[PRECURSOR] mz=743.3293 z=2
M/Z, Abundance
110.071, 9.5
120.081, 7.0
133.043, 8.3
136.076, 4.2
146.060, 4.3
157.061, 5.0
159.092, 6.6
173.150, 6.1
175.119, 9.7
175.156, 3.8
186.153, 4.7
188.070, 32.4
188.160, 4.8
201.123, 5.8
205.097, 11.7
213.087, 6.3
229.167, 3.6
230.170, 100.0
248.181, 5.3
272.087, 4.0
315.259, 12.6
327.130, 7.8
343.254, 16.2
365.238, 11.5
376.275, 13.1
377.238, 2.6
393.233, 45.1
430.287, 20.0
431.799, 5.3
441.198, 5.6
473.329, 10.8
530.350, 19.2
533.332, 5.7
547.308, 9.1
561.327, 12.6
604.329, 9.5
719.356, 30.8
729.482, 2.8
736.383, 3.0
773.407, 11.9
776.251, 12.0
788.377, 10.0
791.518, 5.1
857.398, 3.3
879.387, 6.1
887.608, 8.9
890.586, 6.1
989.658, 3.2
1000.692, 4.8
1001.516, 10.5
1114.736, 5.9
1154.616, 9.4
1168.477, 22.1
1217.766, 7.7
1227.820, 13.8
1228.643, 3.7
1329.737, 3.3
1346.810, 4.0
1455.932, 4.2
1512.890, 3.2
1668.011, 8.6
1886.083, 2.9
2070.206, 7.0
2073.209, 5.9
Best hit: (tmt)-YPGGDC(cam)SSDIW - 99%
Molecular formula: C62[13C]4H93N14[15N]O22S; Calculated monoisotopic mass: 1484.6445 Da; Precursor error: -0.3 ppm; Matched intensity: 41%; Protein: Methanethiol oxidase (SELENBP1, Q13228); Residues: 461-471; Measured neutral mass: 1484.644 Da; Peptide ends: one end was not made by the enzyme
Matched peaks: immonium C(cam) at 133.043, immonium Y at 136.076, immonium W at 159.092, y_1 at 205.097, whole tag at 230.170, internal PGGD at 327.130, a_1 at 365.238, b_1 at 393.233, b_3 at 547.308, b_4 at 604.329, b_5 at 719.356, b_6 at 879.387, b_9 at 1168.477

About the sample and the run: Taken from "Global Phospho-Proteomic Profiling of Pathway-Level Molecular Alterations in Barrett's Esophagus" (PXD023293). This one is from Homo sapiens. Recorded for this sample: material: esophageal biopsy; multiplexed: Barrett's esophagus, paired adjacent normal and non-Barrett's control biopsies. Digestion enzyme: trypsin. Spectra were acquired on Q Exactive HF-X. Where isotope peaks gave a fragment's charge, it was converted to its singly charged m/z.